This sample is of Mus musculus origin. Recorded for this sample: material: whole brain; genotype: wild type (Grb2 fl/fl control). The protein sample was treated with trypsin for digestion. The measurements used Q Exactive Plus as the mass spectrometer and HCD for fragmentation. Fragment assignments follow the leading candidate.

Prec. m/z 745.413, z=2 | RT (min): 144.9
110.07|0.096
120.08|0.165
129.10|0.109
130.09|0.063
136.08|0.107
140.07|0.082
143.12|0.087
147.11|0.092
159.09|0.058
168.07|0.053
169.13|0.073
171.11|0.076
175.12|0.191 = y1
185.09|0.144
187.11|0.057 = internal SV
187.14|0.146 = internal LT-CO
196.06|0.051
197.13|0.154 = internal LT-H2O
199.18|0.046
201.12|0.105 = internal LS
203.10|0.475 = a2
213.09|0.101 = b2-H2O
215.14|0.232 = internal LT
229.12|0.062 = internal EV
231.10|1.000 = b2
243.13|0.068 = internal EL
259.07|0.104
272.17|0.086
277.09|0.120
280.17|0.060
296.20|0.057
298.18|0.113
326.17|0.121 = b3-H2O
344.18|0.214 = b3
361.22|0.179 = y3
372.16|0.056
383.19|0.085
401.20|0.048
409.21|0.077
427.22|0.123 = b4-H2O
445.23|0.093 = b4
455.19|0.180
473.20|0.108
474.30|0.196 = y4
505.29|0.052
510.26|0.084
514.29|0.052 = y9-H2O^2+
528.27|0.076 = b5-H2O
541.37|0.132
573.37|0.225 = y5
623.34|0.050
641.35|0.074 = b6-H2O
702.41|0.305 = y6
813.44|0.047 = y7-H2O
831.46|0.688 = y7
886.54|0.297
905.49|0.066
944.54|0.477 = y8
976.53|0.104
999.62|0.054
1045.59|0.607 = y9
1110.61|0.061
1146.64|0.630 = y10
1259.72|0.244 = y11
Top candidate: TELTTLEEVLSVR (confidence 0.99)
Modifications: none | Molecular formula: C64H112N16O24 | Matched intensity: 68% | Backbone bonds with an ion: 10 of 12 | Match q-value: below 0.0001 | Species: Mus musculus | Precursor neutral mass: 1488.811 Da | Order not fixed by the main ion series: T1-E2, S11-V12